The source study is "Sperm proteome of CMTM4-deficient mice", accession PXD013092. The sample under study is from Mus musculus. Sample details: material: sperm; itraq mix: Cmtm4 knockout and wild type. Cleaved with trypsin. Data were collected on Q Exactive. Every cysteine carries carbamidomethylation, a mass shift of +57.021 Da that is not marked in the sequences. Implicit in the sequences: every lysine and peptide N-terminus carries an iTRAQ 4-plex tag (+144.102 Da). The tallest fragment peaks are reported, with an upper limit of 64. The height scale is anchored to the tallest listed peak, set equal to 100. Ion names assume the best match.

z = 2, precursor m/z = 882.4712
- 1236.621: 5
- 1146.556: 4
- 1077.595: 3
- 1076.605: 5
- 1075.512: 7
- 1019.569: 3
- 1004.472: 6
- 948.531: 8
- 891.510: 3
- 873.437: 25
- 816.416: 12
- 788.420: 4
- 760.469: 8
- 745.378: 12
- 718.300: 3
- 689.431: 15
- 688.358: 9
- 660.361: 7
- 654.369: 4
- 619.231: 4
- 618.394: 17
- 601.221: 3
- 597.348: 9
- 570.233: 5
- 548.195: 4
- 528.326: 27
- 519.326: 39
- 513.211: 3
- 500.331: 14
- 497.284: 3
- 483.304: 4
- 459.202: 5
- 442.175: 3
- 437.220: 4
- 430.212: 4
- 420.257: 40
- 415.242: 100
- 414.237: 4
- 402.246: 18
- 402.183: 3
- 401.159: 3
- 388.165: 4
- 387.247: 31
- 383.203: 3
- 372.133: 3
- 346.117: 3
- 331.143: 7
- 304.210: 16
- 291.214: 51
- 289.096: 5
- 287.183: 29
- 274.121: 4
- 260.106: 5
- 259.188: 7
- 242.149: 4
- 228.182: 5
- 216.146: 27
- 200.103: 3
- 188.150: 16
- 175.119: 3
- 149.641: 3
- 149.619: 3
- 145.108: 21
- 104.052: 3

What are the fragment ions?
y1 +K 291.214
y2 +E 420.257
y3 +V 519.326
y4 +V 618.394
y5 +A 689.431
y6 +A 760.469
y7 +M 891.510
y8 +G 948.531
y9 +A 1019.569
y11 +CG 1236.621
b1 +A 216.146
b2 +A 287.183
b3 +Q 415.242
b4 +L 528.326
b5 +C 688.358
b6 +G 745.378
b7 +A 816.416
b8 +G 873.437
b9 +M 1004.472
b10 +A 1075.512
b11 +A 1146.556
y2-H2O 402.246
a1 188.150
a2 259.188
a3 387.247
a4 500.331
a5 660.361
a7 788.420
int(AQ) 200.103
int(QL) 242.149
int(AGM) 260.106
int(LC) 274.121
int(CGA) 289.096
int(LCG) 331.143
int(CGAG) 346.117
int(QLC) 402.183
int(QLCG) 459.202
Imm-M 104.052
intact tag 145.108

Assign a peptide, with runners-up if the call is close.
AAQLCGAGMAAVVEK 0.99

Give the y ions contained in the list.
y1, y2, y3, y4, y5, y6, y7, y8, y9 and y11.

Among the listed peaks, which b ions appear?
b1, b2, b3, b4, b5, b6, b7, b8, b9, b10 and b11.

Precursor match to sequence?
We calculate m/z 882.4729, so the error is -2.0 ppm.